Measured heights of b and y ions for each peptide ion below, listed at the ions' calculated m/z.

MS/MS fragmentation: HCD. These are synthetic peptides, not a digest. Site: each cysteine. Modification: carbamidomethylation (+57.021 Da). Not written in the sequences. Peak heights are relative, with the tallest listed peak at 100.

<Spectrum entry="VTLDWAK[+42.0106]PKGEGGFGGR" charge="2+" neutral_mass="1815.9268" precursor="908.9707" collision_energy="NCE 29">
<MZ>175.119 201.123 289.162 429.234 481.246 550.273 566.299 601.817 615.314 679.316 686.351 694.857 736.337 752.371 808.913 856.456 859.436 864.432 961.485 1131.591 1202.628 1267.668 1388.707 1503.734</MZ>
<ab>3 4 1 10 1 8 10 4 4 1 9 23 13 10 15 7 10 6 100 21 19 1 5 5</ab>
<assignment>"y1" "b2" "y3" "b4" "y10++" "y6" "y11++" "y12++" "b5" "y7" "b6" "y13++" "y8" "y14++" "y15++" "b7" "y16++" "y9" "y10" "y11" "y12" "b11" "y13" "y14"</assignment>
</Spectrum>

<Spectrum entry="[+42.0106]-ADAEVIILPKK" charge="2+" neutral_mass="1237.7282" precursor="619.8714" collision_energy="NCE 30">
<MZ>147.113 229.082 275.208 300.119 372.261 405.794 429.162 470.315 485.345 505.834 528.230 563.348 598.429 641.314 711.513 754.398 810.581 867.482 939.624 1010.661 1125.688</MZ>
<ab>6 36 7 76 100 2 81 3 41 9 55 8 41 38 75 12 66 1 35 8 5</ab>
<assignment>"y1" "b2" "y2" "b3" "y3" "y7++" "b4" "y8++" "y4" "y9++" "b5" "y10++" "y5" "b6" "y6" "b7" "y7" "b8" "y8" "y9" "y10"</assignment>
</Spectrum>

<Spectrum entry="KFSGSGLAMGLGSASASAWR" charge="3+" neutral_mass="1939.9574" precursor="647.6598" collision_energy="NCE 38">
<MZ>175.119 276.171 361.198 374.703 420.224 432.235 468.734 507.256 519.267 564.278 590.305 677.337 748.399 835.406 879.439 892.427 936.461 1005.511 1049.545 1062.533 1193.598</MZ>
<ab>30 4 11 2 2 11 2 2 42 10 39 100 72 29 10 93 41 5 5 15 2</ab>
<assignment>"y1" "b2" "y2" "b8++" "b4" "y3" "b10++" "b5" "y4" "b6" "y5" "y6" "b8" "y8" "b9" "y9" "b10" "y10" "b11" "y11" "b13"</assignment>
</Spectrum>

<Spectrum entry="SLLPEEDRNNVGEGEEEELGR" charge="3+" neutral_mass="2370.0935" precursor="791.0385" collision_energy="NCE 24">
<MZ>201.123 232.140 314.207 345.224 474.267 552.744 584.783 603.310 634.318 732.352 794.372 851.885 916.406 918.416 980.928 1029.454 1047.459 1085.996 1104.480</MZ>
<ab>31 1 11 1 1 1 1 2 2 3 2 2 3 6 4 100 1 9 9</ab>
<assignment>"b2" "y2" "b3" "y3" "y4" "y10++" "b10++" "y5" "b11++" "y6" "y14++" "y15++" "y16++" "y8" "y17++" "y18++" "y9" "y19++" "y10"</assignment>
</Spectrum>

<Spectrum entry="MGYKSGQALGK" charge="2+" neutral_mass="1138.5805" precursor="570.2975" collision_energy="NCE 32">
<MZ>147.113 189.069 204.134 317.218 352.133 376.673 388.255 394.735 412.192 476.267 480.228 504.777 516.314 567.260 573.336 624.281 660.367 752.340 788.462 823.377 936.461 951.526 993.482 1008.547</MZ>
<ab>20 16 68 22 13 3 13 21 5 19 6 43 3 9 21 2 100 10 43 25 15 11 7 23</ab>
<assignment>"y1" "b2" "y2" "y3" "b3" "b7++" "y4" "y8++" "b8++" "y9++" "b4" "y10++" "y5" "b5" "y6" "b6" "y7" "b7" "y8" "b8" "b9" "y9" "b10" "y10"</assignment>
</Spectrum>

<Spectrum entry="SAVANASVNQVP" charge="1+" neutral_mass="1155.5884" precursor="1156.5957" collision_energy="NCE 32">
<MZ>159.076 258.145 329.182 443.225 514.262 601.294 700.362 814.405 942.464 1041.532</MZ>
<ab>15 87 54 55 100 33 21 36 68 17</ab>
<assignment>"b2" "b3" "b4" "b5" "b6" "b7" "b8" "b9" "b10" "b11"</assignment>
</Spectrum>